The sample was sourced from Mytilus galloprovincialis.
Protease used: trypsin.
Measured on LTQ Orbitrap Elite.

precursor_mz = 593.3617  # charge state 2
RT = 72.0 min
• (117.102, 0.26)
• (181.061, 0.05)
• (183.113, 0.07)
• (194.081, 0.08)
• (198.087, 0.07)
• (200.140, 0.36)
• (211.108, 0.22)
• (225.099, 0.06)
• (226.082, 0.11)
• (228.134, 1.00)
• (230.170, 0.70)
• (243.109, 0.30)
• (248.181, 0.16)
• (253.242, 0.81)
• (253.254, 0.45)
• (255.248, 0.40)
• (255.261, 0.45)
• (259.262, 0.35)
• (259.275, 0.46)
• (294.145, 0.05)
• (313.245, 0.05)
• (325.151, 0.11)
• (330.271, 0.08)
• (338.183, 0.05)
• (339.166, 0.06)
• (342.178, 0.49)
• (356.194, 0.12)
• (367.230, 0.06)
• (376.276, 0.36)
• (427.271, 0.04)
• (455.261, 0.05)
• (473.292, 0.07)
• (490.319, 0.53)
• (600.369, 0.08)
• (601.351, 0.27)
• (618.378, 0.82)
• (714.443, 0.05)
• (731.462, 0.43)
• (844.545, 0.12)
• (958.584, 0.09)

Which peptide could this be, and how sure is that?
VQNLIQNK(+229.16), probability 90%

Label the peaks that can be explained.
200.14 is a2 | 211.11 is b2-NH3 | 228.13 is b2 | 230.17 is intact tag | 243.11 is internal-QN | 325.15 is b3-NH3 | 342.18 is b3 | 356.19 is internal-QNL | 376.28 is y1 | 455.26 is b4 | 473.29 is y2-NH3 | 490.32 is y2 | 600.37 is y3-H2O | 601.35 is y3-NH3 | 618.38 is y3 | 731.46 is y4 | 844.55 is y5 | 958.58 is y6

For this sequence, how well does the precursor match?
We calculate m/z 593.3613, so the error is +0.7 ppm.

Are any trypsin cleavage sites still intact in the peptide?
No site was missed.